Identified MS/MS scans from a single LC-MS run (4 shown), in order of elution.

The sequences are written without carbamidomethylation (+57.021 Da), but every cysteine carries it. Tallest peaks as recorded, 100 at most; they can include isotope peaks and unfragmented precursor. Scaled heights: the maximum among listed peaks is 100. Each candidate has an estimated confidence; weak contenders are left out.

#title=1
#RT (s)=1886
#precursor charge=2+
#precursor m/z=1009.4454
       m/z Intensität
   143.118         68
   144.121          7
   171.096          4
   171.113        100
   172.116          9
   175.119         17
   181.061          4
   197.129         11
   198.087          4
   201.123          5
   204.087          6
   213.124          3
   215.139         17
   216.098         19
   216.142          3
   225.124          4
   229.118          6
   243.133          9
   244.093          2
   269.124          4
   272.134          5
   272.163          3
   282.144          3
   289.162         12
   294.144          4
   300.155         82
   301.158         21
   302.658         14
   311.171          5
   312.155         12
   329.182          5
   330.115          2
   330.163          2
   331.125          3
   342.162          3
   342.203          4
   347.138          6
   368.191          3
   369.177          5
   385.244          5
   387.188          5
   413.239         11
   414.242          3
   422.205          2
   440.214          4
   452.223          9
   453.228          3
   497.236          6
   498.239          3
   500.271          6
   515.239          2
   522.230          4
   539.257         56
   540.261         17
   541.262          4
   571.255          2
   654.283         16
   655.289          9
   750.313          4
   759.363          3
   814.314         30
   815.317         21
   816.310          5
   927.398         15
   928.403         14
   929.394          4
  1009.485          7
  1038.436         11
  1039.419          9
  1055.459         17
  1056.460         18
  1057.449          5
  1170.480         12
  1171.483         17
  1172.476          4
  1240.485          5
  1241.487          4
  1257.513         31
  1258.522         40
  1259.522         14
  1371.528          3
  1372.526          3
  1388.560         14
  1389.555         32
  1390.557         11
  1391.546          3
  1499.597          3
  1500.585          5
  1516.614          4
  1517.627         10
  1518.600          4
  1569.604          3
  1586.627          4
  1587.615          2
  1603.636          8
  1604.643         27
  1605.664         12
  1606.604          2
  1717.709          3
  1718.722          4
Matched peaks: 143.12 a2, 144.12 a2 isotope, 171.11 b2, 172.12 b2 isotope, 175.12 y1, 198.09 internal SQ-H2O, 201.12 internal IS, 215.14 internal EI-CO, 216.10 internal SQ, 216.14 internal EI-CO isotope, 225.12 internal EI-H2O, 229.12 internal VE, 243.13 internal EI, 244.09 internal DQ, 272.13 y2-NH3, 272.16 a3, 282.14 b3-H2O, 289.16 y2, 300.16 b3, 301.16 b3 isotope, 311.17 internal ISQ-H2O, 312.16 internal EIS-H2O, 329.18 internal ISQ, 330.16 internal EIS, 331.13 internal SDQ, 342.20 internal VEI, 347.14 internal SQM, 385.24 a4, 413.24 b4, 414.24 b4 isotope, 452.22 y3, 453.23 y3 isotope, 500.27 b5, 522.23 y4-NH3, 539.26 y4, 540.26 y4 isotope, 541.26 y4 2nd isotope, 654.28 y5, 655.29 y5 isotope, 759.36 b7, 814.31 y6, 815.32 y6 isotope, 927.40 y7, 928.40 y7 isotope, 1038.44 y8-NH3, 1055.46 y8, 1056.46 y8 isotope, 1170.48 y9, 1171.48 y9 isotope, 1240.49 y10-NH3, 1241.49 y10-NH3 isotope, 1257.51 y10, 1258.52 y10 isotope, 1259.52 y10 2nd isotope, 1371.53 y11-NH3, 1372.53 y11-NH3 isotope, 1388.56 y11, 1389.56 y11 isotope, 1390.56 y11 2nd isotope, 1499.60 y12-NH3, 1516.61 y12, 1517.63 y12 isotope, 1586.63 y13-NH3, 1603.64 y13, 1604.64 y13 isotope
Leading candidate: AVEISQMSDQLCDSYNR via the M+2 peak
Confidence: very strong, 99%
Modified residues: only the fixed ones; Organism: Echinococcus multilocularis; Residues whose order the peaks leave open: A1-V2

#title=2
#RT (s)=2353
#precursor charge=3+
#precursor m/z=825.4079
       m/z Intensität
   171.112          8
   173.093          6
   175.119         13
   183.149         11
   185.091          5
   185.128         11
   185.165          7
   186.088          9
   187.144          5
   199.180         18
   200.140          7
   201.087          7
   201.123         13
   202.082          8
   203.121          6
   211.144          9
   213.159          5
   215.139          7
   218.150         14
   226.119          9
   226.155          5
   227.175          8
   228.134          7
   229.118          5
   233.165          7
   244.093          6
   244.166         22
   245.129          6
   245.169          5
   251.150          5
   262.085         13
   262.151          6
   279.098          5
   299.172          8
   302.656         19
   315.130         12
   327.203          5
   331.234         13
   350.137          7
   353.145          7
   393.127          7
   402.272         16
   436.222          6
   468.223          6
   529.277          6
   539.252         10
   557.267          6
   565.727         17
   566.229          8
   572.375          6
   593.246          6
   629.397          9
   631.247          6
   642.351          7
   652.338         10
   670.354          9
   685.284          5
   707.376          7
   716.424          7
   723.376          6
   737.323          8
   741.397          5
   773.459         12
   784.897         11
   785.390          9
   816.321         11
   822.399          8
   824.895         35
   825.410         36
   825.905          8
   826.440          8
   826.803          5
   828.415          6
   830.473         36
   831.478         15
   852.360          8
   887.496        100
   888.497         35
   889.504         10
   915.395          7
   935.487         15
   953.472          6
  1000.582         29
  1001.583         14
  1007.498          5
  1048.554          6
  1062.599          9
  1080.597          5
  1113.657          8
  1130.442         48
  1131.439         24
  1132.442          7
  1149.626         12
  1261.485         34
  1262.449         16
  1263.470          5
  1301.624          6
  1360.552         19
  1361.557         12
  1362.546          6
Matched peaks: 171.11 internal IG, 185.13 internal LA, 185.17 internal VI-CO, 186.09 b2, 199.18 internal II-CO, 200.14 y2-H2O, 201.12 y2-NH3, 202.08 internal GGS, 213.16 internal VI, 218.15 y2, 227.18 internal II, 228.13 internal IGG, 244.09 internal NE, 279.10 internal YD, 299.17 internal GGLA, 315.13 b3, 331.23 y3, 402.27 y4, 565.73 b9^2+, 566.23 b9^2+ isotope, 572.38 y6, 629.40 y7, 631.25 b10^2+, 716.42 y8, 737.32 b6, 773.46 y9, 830.47 y10, 831.48 y10 isotope, 852.36 b7, 887.50 y11, 888.50 y11 isotope, 889.50 y11 2nd isotope, 1000.58 y12, 1001.58 y12 isotope, 1113.66 y13, 1130.44 b9, 1131.44 b9 isotope, 1132.44 b9 2nd isotope, 1261.49 b10, 1360.55 b11, 1361.56 b11 isotope
Leading candidate: ANEMKYDYDMVIIGGGSGGLALAK via the M+1 peak
Confidence: very strong, 99%
Modified residues: none; Organism: Echinococcus multilocularis; Residues whose order the peaks leave open: A1-N2, M4-Y6, Y8-D9, G19-L20, A23-K24

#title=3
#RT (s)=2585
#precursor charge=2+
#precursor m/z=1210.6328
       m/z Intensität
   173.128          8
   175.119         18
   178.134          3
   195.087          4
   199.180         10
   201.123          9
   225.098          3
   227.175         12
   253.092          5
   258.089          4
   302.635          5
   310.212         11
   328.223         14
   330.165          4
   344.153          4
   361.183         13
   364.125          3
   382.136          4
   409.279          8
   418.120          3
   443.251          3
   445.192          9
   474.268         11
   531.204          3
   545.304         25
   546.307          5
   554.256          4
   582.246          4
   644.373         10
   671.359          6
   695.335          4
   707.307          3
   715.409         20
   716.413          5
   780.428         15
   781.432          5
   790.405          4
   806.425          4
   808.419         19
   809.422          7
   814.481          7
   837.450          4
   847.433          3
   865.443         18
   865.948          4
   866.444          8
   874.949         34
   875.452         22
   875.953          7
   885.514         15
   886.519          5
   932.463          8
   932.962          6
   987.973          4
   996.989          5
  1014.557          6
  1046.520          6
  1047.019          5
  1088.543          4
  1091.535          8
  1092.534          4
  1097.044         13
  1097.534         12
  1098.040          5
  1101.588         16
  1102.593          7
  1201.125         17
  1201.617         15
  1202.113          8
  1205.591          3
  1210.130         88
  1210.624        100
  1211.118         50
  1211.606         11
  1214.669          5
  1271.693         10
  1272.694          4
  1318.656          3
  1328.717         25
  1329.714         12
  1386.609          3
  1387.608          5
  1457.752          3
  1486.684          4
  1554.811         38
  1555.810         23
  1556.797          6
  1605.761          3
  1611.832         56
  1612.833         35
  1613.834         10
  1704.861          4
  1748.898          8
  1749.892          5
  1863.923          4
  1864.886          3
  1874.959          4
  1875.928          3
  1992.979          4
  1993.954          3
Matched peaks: 173.13 internal TV-CO, 175.12 y1, 195.09 internal HG, 199.18 a2, 201.12 internal TV, 225.10 internal DH-CO, 227.18 b2, 253.09 internal DH, 310.21 b3-H2O, 328.22 b3, 330.17 internal TVE, 344.15 y3-NH3, 361.18 y3, 364.13 internal EDH-H2O, 382.14 internal EDH, 409.28 b4-H2O, 443.25 internal ITVE, 445.19 internal TVED, 474.27 y4, 545.30 y5, 546.31 y5 isotope, 644.37 y6, 671.36 b6, 715.41 y7, 716.41 y7 isotope, 780.43 a7, 781.43 a7 isotope, 790.41 b7-H2O, 806.43 y17^2+, 808.42 b7, 809.42 b7 isotope, 814.48 y8, 837.45 a8, 847.43 b8-H2O, 865.44 b8, 866.44 b8 isotope, 874.95 y18^2+, 875.45 y18^2+ isotope, 875.95 y18^2+ 2nd isotope, 885.51 y9, 886.52 y9 isotope, 932.46 y19^2+, 932.96 y19^2+ isotope, 987.97 y20-H2O^2+, 996.99 y20^2+, 1014.56 y10, 1046.52 y21^2+, 1047.02 y21^2+ isotope, 1091.54 b10, 1092.53 b10 isotope, 1097.04 y22^2+, 1101.59 y11, 1102.59 y11 isotope, 1201.13 prec-H2O^2+, 1201.62 prec-H2O^2+ isotope, 1202.11 prec-H2O^2+ 2nd isotope, 1205.59 b12, 1210.13 prec^2+, 1210.62 prec^2+ isotope, 1211.12 prec^2+ 2nd isotope, 1214.67 y12, 1271.69 y13, 1272.69 y13 isotope, 1318.66 b13, 1328.72 y14, 1329.71 y14 isotope, 1457.75 y15, 1554.81 y16, 1555.81 y16 isotope, 1605.76 b16, 1611.83 y17, 1612.83 y17 isotope, 1613.83 y17 2nd isotope, 1704.86 b17, 1748.90 y18, 1749.89 y18 isotope, 1863.92 y19, 1874.96 b19, 1992.98 y20
Leading candidate: LITVEDHGPEGGLSEAVAVALGER via the M+1 peak
Confidence: very strong, 99%
Modified residues: none; Residues whose order the peaks leave open: G22-E23

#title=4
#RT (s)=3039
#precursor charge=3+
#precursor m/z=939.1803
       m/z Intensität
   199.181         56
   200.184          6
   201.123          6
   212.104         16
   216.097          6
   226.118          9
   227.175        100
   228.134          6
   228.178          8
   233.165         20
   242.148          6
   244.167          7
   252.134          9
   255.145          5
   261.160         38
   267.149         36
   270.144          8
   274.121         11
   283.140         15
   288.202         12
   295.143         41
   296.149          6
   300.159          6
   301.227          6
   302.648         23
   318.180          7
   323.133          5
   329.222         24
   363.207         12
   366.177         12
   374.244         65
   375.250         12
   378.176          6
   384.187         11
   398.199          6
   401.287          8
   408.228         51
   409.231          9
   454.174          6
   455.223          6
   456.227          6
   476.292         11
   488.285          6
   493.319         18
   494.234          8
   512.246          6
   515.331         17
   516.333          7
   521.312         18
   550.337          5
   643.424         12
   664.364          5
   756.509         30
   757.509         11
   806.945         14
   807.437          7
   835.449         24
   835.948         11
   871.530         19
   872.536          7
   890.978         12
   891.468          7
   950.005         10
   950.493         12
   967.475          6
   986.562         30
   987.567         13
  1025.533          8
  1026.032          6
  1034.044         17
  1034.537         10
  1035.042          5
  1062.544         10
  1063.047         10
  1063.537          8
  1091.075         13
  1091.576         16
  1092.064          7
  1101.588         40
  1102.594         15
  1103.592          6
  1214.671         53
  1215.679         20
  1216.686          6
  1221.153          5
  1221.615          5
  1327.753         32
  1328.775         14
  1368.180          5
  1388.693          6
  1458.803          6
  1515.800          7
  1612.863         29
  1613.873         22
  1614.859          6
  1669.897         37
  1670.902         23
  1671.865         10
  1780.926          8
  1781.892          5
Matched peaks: 199.18 a2, 200.18 a2 isotope, 212.10 internal GGP, 226.12 internal GPA, 227.18 b2, 228.13 internal NI, 228.18 b2 isotope, 233.17 internal LF-CO, 252.13 internal PAT-H2O, 261.16 internal LF, 267.15 internal FF-CO, 270.14 internal PAT, 283.14 internal QGP, 288.20 y2, 295.14 internal FF, 296.15 internal FF isotope, 318.18 internal FLG, 374.24 b3, 375.25 b3 isotope, 384.19 internal TQGP, 401.29 y3, 408.23 internal LFF, 409.23 internal LFF isotope, 455.22 internal PATQG, 493.32 a4, 515.33 y4, 516.33 y4 isotope, 521.31 b4, 643.42 y5, 756.51 y6, 757.51 y6 isotope, 806.95 y14^2+, 835.45 y15^2+, 835.95 y15^2+ isotope, 871.53 y7, 872.54 y7 isotope, 890.98 y16-NH3^2+, 950.01 y17^2+, 986.56 y8, 987.57 y8 isotope, 1025.53 y19-NH3^2+, 1026.03 y19-NH3^2+ isotope, 1034.04 y19^2+, 1062.54 y20^2+, 1063.05 y20^2+ isotope, 1091.08 y21^2+, 1091.58 y21^2+ isotope, 1101.59 y9, 1102.59 y9 isotope, 1103.59 y9 2nd isotope, 1214.67 y10, 1215.68 y10 isotope, 1216.69 y10 2nd isotope, 1221.15 y23^2+, 1327.75 y11, 1458.80 y12, 1515.80 y13, 1612.86 y14, 1613.87 y14 isotope, 1669.90 y15, 1670.90 y15 isotope, 1780.93 y16-NH3
Leading candidate: ILFFLGGPATQGPGMIIDDDLKNIIR via the M+1 peak
Confidence: very strong, 99%
Modified residues: none; Organism: Echinococcus multilocularis; Residues whose order the peaks leave open: P8-A9, T10-Q11, I25-R26

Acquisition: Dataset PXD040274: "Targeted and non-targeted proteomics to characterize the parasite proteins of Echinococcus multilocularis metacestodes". Species: Echinococcus multilocularis. Experimental condition: material: metacestode vesicle tissue; method: nanoLC C18, Q Exactive, data-dependent label-free. enzyme=trypsin. Fragmented using HCD.